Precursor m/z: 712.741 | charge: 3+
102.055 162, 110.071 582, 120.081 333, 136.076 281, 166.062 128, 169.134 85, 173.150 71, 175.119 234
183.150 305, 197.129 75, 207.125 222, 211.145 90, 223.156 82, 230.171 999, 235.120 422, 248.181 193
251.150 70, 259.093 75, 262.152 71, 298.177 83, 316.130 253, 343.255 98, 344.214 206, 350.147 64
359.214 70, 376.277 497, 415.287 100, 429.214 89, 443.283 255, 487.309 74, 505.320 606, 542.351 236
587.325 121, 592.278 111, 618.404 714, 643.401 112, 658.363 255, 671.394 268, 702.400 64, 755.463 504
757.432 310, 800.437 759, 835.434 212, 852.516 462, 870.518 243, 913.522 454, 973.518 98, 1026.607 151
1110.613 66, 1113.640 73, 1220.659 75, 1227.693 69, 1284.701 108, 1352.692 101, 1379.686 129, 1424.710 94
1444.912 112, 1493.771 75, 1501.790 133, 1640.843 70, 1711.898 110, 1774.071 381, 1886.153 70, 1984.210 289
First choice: [+229.1629]-NVVEELLSGNPHIEK[+229.1629]
Certainty: high, 99%
Modified residues: a TMT 6/10/11-plex tag on the N-terminus and a TMT 6/10/11-plex tag on K15
Calculated mass: 2135.1992 Da
Matched intensity: 60%
Backbone bonds with an ion: 13 of 14
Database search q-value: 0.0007
Organism: Homo sapiens
Residues whose order the peaks leave open: G9-N10
Fragment ions: 376.277 -> y(1); 505.320 -> y(2); 618.404 -> y(3); 755.463 -> y(4); 852.516 -> y(5); 1110.613 -> y(8); 344.214 -> b(1); 443.283 -> b(2); 542.351 -> b(3); 671.394 -> b(4); 800.437 -> b(5); 913.522 -> b(6); 1026.607 -> b(7); 1113.640 -> b(8); 1284.701 -> b(10); 487.309 -> y(2)-H2O; 1501.790 -> b(12)-NH3; 415.287 -> a(2); 643.401 -> a(4); 207.125 -> int(PH-CO); 223.156 -> int(HI-CO); 235.120 -> int(PH); 251.150 -> int(HI); 259.093 -> int(EE); 102.055 -> Imm-E; 110.071 -> Imm-H; 230.171 -> tag ion

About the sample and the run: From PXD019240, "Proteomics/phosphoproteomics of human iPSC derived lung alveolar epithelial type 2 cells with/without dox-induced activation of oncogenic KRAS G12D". Species of origin: Homo sapiens. Sample conditions: strain: iPSC line with NKX2-1 GFP and SFTPC tdTomato reporters; material: iPSC-derived alveolar epithelial type 2 cells; genotype: doxycycline-inducible KRAS G12D in AAVS1; extract: whole proteome; tmt mix: doxycycline vs vehicle. The digesting enzyme was trypsin. What were the spectra measured on? Q Exactive HF-X. The peak lists were processed by MaxQuant, which moves fragments of known charge to their 1+ m/z.